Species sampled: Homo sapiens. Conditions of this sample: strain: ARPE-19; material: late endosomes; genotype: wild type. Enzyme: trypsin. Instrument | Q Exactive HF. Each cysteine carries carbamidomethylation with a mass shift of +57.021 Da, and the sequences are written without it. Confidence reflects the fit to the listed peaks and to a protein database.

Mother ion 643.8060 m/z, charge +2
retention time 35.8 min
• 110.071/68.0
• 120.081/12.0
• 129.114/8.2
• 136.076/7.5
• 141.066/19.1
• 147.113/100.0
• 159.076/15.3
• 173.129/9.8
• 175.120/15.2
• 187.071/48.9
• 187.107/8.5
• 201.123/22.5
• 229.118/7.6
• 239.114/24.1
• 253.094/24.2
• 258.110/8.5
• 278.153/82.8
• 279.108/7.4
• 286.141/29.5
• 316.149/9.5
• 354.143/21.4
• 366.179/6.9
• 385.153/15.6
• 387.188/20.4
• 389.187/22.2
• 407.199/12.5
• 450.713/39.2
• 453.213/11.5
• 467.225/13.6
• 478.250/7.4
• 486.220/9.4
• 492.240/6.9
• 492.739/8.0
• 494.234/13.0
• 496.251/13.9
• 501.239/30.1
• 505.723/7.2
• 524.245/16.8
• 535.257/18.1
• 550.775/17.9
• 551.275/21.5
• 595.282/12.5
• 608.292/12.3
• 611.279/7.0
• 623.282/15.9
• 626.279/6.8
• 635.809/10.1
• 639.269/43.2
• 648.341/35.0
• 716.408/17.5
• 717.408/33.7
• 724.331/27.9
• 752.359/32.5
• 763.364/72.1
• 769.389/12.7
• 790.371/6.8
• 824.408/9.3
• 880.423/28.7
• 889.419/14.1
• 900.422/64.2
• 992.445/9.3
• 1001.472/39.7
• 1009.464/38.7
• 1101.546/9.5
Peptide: ADVTHDLQEMK (99%)
PTMs: none; Calculated mass: 1285.5973 Da; Share of listed intensity explained: 80%; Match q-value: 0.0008; From protein: Solute carrier family 2, facilitated glucose transporter member 1 (SLC2A1, P11166); Residues: 235-245; Precursor neutral mass: 1285.597 Da; Peptide ends: one end was not made by the enzyme
Matched peaks:
• 110.071/68.0 [imm(H)]
• 120.081/12.0 [n/a]
• 129.114/8.2 [n/a]
• 136.076/7.5 [n/a]
• 141.066/19.1 [n/a]
• 147.113/100.0 [y_1]
• 159.076/15.3 [a_2]
• 173.129/9.8 [internal VT-CO]
• 175.120/15.2 [n/a]
• 187.071/48.9 [b_2]
• 187.107/8.5 [n/a]
• 201.123/22.5 [internal VT]
• 229.118/7.6 [internal DL]
• 239.114/24.1 [internal TH]
• 253.094/24.2 [internal HD]
• 258.110/8.5 [internal QE]
• 278.153/82.8 [y_2]
• 279.108/7.4 [n/a]
• 286.141/29.5 [b_3]
• 316.149/9.5 [internal DVT]
• 354.143/21.4 [internal THD]
• 366.179/6.9 [internal HDL]
• 385.153/15.6 [n/a]
• 387.188/20.4 [b_4]
• 389.187/22.2 [y_3-H2O]
• 407.199/12.5 [y_3]
• 450.713/39.2 [y_7++]
• 453.213/11.5 [internal DVTH]
• 467.225/13.6 [internal THDL]
• 478.250/7.4 [n/a]
• 486.220/9.4 [internal DLQE]
• 492.240/6.9 [y_8-H2O++]
• 492.739/8.0 [y_8-H2O++ isotope]
• 494.234/13.0 [internal HDLQ]
• 496.251/13.9 [a_5]
• 501.239/30.1 [y_8++]
• 505.723/7.2 [n/a]
• 524.245/16.8 [b_5]
• 535.257/18.1 [y_4]
• 550.775/17.9 [y_9++]
• 551.275/21.5 [y_9++ isotope]
• 595.282/12.5 [n/a]
• 608.292/12.3 [y_10++]
• 611.279/7.0 [a_6]
• 623.282/15.9 [n/a]
• 626.279/6.8 [n/a]
• 635.809/10.1 [n/a]
• 639.269/43.2 [b_6]
• 648.341/35.0 [y_5]
• 716.408/17.5 [n/a]
• 717.408/33.7 [n/a]
• 724.331/27.9 [n/a]
• 752.359/32.5 [b_7]
• 763.364/72.1 [y_6]
• 769.389/12.7 [n/a]
• 790.371/6.8 [n/a]
• 824.408/9.3 [n/a]
• 880.423/28.7 [b_8]
• 889.419/14.1 [n/a]
• 900.422/64.2 [y_7]
• 992.445/9.3 [b_9-NH3]
• 1001.472/39.7 [y_8]
• 1009.464/38.7 [b_9]
• 1101.546/9.5 [n/a]